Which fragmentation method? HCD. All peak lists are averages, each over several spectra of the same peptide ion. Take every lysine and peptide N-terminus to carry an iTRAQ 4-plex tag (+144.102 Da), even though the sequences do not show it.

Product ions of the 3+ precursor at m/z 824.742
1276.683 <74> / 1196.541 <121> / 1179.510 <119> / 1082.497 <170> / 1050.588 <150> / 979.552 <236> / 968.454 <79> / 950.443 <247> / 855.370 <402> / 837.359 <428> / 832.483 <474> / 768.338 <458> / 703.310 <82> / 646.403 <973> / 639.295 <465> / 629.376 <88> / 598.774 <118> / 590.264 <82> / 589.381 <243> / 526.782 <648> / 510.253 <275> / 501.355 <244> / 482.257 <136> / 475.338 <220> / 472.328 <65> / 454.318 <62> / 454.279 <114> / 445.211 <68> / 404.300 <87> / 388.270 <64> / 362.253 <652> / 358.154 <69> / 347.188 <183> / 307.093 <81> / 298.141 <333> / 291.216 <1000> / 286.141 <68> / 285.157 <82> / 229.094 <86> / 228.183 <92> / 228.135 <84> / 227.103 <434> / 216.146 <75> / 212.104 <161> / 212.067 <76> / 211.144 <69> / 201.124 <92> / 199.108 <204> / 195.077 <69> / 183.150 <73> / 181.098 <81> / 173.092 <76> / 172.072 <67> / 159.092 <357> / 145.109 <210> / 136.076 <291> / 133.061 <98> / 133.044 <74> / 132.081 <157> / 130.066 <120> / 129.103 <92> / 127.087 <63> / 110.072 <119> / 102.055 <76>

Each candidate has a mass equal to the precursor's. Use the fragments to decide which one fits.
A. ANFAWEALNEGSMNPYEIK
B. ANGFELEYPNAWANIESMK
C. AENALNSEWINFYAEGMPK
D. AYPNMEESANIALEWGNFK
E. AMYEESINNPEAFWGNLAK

Selected: E, AMYEESINNPEAFWGNLAK.

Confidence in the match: 99%
Annotation: 102.055 imm(E) | 136.076 imm(Y) | 145.109 cleaved tag | 159.092 imm(W) | 172.072 internal GN | 199.108 internal PE-CO | 201.124 internal SI | 212.104 internal NP | 216.146 b1 | 227.103 internal PE | 228.135 internal IN | 229.094 internal NN | 285.157 internal GNL | 291.216 y1 | 298.141 internal PEA | 347.188 b2 | 358.154 internal WGN | 362.253 y2 | 445.211 internal PEAF | 475.338 y3 | 482.257 a3 | 510.253 b3 | 589.381 y4 | 629.376 y5-NH3 | 639.295 b4 | 646.403 y5 | 768.338 b5 | 832.483 y6 | 837.359 b6-H2O | 855.370 b6 | 950.443 b7-H2O | 968.454 b7 | 979.552 y7 | 1050.588 y8 | 1082.497 b8 | 1179.510 b9-NH3 | 1196.541 b9 | 1276.683 y10